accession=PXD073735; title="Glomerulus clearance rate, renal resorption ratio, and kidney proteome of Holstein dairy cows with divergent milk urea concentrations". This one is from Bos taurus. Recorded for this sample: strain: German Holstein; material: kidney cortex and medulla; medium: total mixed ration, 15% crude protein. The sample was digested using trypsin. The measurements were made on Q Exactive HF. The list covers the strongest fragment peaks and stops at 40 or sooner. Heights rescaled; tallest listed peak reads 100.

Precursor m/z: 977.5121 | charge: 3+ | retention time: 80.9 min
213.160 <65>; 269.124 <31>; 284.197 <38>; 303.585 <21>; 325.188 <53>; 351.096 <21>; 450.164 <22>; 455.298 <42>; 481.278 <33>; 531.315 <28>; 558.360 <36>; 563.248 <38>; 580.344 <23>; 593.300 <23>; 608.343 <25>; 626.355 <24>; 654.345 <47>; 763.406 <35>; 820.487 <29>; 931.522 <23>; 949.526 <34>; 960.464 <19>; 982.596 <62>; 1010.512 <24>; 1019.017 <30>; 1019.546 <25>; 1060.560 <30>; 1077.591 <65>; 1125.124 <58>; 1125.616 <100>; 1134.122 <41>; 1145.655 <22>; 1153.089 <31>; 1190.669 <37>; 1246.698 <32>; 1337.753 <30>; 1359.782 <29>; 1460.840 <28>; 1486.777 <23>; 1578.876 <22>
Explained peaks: 558.360: y(5), 820.487: y(7) +YV, 949.526: y(8) +E, 1077.591: y(9) +Q, 1190.669: y(10) +I, 1337.753: y(11) +F, 1019.017: y(17)++, 1153.089: y(20)++ +PGN, 626.355: b(6), 931.522: y(8)-H2O, 1060.560: y(9)-NH3, 1010.512: y(17)-NH3++, 608.343: b(6)-H2O, 763.406: b(8)-NH3, 269.124: int. NPG, 325.188: int. PLN, 593.300: int. PLNPGN
Peptide call: ISTPLNPGNPVNNQM[Oxidation]FIQEYVANLLK (90%)
Theoretical neutral mass: 2929.5008 Da; Precursor error: +4.7 ppm; Share of listed intensity explained: 40%; Backbone bonds with an ion: 8 of 25; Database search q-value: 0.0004; Protein: Exportin-1 (XPO1, E1BE98); Neutral mass: 2929.514 Da